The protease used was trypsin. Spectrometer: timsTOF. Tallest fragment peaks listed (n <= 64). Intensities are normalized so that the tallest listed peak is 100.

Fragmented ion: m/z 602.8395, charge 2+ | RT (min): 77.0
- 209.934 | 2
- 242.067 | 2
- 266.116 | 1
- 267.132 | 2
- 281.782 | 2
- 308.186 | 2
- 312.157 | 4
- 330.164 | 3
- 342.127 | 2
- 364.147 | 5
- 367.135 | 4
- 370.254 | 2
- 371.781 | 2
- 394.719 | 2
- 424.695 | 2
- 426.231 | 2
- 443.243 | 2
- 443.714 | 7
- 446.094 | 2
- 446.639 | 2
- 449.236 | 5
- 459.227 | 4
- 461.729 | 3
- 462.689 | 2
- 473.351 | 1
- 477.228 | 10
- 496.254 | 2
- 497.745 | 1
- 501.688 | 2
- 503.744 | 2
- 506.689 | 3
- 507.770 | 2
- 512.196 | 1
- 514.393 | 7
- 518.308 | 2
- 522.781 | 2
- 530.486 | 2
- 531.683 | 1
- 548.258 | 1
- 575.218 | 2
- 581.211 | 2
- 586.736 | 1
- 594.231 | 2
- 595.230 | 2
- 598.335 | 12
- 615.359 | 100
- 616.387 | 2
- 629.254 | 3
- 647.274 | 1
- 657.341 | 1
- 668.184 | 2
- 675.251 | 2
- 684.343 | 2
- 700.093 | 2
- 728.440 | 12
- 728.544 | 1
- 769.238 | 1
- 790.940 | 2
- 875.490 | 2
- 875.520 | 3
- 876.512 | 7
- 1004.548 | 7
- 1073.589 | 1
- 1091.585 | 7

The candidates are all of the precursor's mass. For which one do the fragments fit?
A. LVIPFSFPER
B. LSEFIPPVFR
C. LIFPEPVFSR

LSEFIPPVFR, option B.

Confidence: 99%
Annotation: y5++ (308.186); b3-H2O (312.157); b3 (330.164); internal SEF (364.147); a4 (449.236); b4-H2O (459.227); b4 (477.228); y4 (518.308); y5-NH3 (598.335); y5 (615.359); y6 (728.440); y7 (875.520); y8 (1004.548); y9-H2O (1073.589); y9 (1091.585)